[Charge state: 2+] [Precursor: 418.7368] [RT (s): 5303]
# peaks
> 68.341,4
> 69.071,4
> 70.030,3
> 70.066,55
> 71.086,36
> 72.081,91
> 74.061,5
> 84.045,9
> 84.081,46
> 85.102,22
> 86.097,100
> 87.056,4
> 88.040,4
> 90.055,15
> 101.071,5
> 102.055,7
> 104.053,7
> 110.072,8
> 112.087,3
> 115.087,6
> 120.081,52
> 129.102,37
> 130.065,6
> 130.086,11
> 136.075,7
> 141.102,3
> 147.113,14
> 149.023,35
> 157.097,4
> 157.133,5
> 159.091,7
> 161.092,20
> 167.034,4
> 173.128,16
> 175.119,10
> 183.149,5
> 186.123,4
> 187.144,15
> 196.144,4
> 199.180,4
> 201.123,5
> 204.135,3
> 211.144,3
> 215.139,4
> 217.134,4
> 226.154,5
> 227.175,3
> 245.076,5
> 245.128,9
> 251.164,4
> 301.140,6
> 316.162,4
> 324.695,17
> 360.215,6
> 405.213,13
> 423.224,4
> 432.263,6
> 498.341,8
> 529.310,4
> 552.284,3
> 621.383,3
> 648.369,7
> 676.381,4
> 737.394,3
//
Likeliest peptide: VGKFPFAA (very likely, 85%)
Monoisotopic mass: 835.4592 Da
Precursor mass error: -0.2 ppm
Share of listed intensity explained: 43%
Bonds covered: 7 of 7
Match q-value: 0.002
Measured neutral mass: 835.459 Da
Order not fixed by the main ion series: none
Explained peaks:
imm. V 72.081
imm. P 70.066
imm. F 120.081
imm. K-NH3 84.081
a2 129.102
y2 161.092
y1 90.055
y4 405.213
b4 432.263
b5 529.310
b2 157.097
b6 676.381
y7 737.394
y5 552.284

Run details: Species listed for the study: Homo sapiens and Mus musculus. Cleavage enzyme: trypsin. MS instrument: Q Exactive.